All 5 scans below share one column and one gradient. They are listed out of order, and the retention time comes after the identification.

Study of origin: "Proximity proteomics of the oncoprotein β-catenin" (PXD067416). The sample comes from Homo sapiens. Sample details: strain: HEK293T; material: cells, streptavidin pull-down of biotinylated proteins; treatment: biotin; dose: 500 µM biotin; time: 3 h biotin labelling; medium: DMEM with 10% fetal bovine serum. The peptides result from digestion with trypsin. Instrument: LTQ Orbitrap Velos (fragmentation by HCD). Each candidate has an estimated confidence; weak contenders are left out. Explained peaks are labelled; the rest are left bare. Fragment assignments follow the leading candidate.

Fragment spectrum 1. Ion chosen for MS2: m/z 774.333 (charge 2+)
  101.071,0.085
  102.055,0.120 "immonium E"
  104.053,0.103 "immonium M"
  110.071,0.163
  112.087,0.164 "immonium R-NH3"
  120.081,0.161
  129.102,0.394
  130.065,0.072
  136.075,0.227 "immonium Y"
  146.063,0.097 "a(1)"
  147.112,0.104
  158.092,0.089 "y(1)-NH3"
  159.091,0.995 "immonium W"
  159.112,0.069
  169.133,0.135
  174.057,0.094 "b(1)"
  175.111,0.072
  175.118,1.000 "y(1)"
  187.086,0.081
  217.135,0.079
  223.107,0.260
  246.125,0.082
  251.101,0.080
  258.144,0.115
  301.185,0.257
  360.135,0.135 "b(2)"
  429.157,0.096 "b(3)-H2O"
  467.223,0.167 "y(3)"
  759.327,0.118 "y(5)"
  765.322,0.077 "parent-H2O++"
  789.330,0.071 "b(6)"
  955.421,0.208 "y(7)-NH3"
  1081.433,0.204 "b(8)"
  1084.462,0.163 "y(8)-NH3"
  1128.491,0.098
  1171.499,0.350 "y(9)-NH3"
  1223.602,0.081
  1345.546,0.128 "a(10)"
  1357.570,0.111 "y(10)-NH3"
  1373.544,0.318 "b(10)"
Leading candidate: (+42.01)-MWSEGRYEYER
Confidence: 0.99
Recorded at 70.0 min

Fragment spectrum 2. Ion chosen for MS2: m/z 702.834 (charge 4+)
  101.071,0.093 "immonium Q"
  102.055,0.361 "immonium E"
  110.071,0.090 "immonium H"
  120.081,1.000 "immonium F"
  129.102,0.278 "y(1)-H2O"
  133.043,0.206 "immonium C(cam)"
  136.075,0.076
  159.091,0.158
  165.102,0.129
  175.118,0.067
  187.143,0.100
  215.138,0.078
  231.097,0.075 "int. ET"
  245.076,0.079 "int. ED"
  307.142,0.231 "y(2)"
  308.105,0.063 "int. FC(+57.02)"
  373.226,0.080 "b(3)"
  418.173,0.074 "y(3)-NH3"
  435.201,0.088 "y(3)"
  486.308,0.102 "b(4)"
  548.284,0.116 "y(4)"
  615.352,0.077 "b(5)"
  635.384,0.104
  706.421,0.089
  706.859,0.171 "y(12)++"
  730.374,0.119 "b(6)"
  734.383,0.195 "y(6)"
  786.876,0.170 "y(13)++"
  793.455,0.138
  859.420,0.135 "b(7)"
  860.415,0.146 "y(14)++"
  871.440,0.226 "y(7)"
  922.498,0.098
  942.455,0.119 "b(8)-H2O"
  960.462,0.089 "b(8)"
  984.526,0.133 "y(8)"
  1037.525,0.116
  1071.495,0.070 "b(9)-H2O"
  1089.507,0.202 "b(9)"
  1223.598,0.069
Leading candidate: KMIIEDETEFC(+57.02)GEELLHSVLQC(+57.02)K
Confidence: 0.99
Looks chimeric with: TISQTSAPVWDESASFLIR (3+, m/z 703.36): y(1) 175.118, b(2) 215.138, y(5) 635.384, y(6) 706.421, y(7) 793.455, y(8) 922.498, y(9) 1037.525, y(10) 1223.598
Recorded at 85.0 min

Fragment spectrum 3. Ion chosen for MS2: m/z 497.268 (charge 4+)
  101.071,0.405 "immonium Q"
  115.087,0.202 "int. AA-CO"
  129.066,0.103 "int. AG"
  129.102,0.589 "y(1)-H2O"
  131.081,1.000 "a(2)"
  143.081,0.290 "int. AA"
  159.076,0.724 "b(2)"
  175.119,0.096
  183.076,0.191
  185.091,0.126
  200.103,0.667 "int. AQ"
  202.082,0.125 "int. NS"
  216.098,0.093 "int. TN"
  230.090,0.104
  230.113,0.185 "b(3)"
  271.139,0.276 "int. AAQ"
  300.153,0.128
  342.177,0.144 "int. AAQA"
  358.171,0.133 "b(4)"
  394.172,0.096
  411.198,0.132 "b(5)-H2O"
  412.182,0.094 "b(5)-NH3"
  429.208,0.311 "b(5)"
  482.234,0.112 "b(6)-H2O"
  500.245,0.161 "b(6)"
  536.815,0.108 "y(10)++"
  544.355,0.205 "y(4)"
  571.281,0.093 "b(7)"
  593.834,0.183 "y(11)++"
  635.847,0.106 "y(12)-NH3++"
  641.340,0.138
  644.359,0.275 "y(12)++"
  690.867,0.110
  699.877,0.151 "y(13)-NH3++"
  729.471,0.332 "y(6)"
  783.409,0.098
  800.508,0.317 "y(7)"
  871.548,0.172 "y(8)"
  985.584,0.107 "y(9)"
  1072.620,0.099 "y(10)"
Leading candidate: SAAQAAAQTNSNAAGKQLRK
Confidence: 0.99
Recorded at 14.4 min

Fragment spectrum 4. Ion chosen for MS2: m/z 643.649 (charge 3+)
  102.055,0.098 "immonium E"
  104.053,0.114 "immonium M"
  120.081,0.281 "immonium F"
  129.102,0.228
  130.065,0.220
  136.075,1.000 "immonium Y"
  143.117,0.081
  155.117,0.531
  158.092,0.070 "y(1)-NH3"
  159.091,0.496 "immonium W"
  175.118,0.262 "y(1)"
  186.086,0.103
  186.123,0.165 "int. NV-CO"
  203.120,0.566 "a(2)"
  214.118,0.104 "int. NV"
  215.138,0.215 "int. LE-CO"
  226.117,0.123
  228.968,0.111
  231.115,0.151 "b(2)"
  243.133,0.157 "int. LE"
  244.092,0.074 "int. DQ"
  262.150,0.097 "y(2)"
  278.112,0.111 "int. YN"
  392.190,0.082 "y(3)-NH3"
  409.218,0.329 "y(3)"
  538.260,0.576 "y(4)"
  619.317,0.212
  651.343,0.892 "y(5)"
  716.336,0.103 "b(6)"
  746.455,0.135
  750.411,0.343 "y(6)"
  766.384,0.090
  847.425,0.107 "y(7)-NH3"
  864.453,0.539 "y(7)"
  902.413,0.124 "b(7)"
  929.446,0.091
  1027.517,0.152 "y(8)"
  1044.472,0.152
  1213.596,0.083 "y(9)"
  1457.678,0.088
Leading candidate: VMNKDQWYNVLEFSR
Confidence: 0.99
Recorded at 77.4 min

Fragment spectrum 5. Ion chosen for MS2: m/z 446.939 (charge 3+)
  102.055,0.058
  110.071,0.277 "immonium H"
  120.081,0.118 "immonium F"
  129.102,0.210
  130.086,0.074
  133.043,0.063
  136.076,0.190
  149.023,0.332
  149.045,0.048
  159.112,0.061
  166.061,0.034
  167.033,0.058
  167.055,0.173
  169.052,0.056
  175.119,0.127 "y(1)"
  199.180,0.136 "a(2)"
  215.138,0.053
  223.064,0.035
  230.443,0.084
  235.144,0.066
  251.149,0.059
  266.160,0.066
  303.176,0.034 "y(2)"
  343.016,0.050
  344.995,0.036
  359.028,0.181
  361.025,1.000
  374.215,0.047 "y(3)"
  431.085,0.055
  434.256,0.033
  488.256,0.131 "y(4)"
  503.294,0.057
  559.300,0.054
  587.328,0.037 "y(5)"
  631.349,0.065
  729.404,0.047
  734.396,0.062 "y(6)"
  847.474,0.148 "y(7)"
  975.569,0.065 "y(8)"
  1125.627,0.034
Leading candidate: IIHKLFVNAQR
Confidence: 0.99
Recorded at 25.9 min